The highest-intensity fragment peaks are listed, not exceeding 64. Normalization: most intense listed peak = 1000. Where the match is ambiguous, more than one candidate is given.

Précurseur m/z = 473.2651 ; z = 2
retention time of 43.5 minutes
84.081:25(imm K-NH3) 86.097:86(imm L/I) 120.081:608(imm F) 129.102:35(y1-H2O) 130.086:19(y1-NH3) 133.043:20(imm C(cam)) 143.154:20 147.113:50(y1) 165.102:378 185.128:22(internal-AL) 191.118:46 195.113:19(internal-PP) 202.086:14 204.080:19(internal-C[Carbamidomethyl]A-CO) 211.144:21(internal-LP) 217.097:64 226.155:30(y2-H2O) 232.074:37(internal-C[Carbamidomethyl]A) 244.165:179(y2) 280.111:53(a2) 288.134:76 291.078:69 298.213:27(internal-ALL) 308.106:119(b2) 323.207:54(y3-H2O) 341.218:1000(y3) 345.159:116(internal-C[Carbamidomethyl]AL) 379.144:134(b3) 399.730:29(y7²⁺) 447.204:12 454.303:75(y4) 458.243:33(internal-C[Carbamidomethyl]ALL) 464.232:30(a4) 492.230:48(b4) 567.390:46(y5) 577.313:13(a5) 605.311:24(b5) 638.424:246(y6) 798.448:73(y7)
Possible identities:
1. FC[Carbamidomethyl]ALLPPK - 99%
Mods: carbamidomethylation on C2
Molecular formula: C45H72N10O10S
Theoretical neutral mass: 944.5154 Da
Explained intensity: 83%
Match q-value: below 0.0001
Neutral mass: 944.516 Da
Order not fixed by the main ion series: none

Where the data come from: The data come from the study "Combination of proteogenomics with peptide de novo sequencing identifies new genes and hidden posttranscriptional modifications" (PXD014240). Taxonomy: Sordaria macrospora. Conditions of this sample: strain: R19027 (wild type); genotype: wild type; genome: PRJNA391581; material: mycelium; time: 7 days; medium: BMM liquid medium; method: trypsin digestion, pH 8. Peptides were generated by digestion with trypsin.